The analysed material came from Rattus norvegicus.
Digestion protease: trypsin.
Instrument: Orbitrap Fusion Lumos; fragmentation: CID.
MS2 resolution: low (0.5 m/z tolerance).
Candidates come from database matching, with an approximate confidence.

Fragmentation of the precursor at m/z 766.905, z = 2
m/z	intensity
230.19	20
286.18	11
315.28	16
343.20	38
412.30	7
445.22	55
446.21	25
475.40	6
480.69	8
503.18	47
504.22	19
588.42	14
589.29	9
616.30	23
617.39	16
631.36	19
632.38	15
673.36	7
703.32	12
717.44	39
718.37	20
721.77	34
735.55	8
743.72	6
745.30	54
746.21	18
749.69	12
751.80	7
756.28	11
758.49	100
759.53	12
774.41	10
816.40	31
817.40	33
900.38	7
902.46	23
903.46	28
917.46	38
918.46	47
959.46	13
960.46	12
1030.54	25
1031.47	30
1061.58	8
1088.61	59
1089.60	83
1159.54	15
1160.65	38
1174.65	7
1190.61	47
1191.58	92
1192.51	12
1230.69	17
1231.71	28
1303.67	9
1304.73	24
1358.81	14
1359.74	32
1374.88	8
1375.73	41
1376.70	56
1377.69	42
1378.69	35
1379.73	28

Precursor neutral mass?
Neutral mass: 1531.795 Da; formula: (m/z − 1.00728) × 2.

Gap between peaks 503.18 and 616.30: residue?
Gap 113.12: leucine or isoleucine (L/I), residue mass 113.08.

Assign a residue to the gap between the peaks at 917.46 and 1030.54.
The two peaks differ by 113.08; this matches leucine or isoleucine (L/I), residue mass 113.08.

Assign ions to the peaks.
y4 (445.22), y6 +GE (631.36), y8 +GQ (816.40), y9 +T (917.46), y10 +L (1030.54), y11 +C[Carbamidomethyl] (1190.61), b1 +[TMT6plex]-L (343.20), b2 +C[Carbamidomethyl] (503.18), b3 +L (616.30), b4 +T (717.44), b5 +G (774.41), b6 +Q (902.46), b7 +G (959.46), b8 +E (1088.61), b9 +A (1159.54), b10 +A (1230.69), b11 +Q (1358.81), y2-NH3 (286.18), y9-NH3 (900.38), a1 (315.28), a2 (475.40), a3 (588.42), b2 isotope (504.22), b4 isotope (718.37)

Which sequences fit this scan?
[TMT6plex]-LC[Carbamidomethyl]LTGQGEAAQR (confidence 0.99)

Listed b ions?
b1, b2, b3, b4, b5, b6, b7, b8, b9, b10 and b11.